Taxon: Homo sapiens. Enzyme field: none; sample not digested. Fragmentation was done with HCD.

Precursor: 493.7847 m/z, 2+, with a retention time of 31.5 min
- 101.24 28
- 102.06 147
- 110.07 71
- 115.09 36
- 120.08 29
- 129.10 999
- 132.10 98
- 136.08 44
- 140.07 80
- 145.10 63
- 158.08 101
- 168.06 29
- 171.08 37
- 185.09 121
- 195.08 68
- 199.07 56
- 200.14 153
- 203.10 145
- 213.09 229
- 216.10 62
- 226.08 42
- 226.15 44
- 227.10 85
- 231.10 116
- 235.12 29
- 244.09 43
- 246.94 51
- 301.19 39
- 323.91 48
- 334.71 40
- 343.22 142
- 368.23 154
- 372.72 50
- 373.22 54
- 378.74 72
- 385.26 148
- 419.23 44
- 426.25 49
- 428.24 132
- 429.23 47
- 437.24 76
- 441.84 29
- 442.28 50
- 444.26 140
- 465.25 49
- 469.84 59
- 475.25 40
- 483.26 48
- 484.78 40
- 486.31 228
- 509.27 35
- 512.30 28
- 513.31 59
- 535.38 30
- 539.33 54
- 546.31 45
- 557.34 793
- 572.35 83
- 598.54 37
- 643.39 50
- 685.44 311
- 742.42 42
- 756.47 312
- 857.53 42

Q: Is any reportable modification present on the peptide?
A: None.

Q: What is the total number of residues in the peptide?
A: 9 residues long.

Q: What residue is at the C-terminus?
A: Leucine or isoleucine (L/I).

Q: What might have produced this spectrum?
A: ETAKATPRL, probability 99%

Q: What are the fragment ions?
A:
- 102.06: a1
- 132.10: y1
- 200.14: int. AK
- 203.10: a2
- 213.09: b2-H2O
- 231.10: b2
- 301.19: int. TAK
- 334.71: y6-NH3^2
- 343.22: y6^2
- 368.23: y3-NH3
- 378.74: y7^2
- 385.26: y3
- 419.23: b8-H2O^2
- 426.25: int. ATPR
- 428.24: b8^2
- 483.26: b5-H2O
- 484.78: parent-H2O^2
- 486.31: y4
- 539.33: y5-H2O
- 557.34: y5
- 685.44: y6
- 756.47: y7
- 857.53: y8

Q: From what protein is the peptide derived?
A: Treacle protein (TCOF1, Q13428), residues 97 to 105.

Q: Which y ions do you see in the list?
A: y1, y3, y4, y5, y6, y7 and y8.

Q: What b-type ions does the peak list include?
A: b2 and b8.

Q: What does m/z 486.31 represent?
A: m/z 486.31 is labelled y4, which refers to the last 4 residues (TPRL), charge 1+.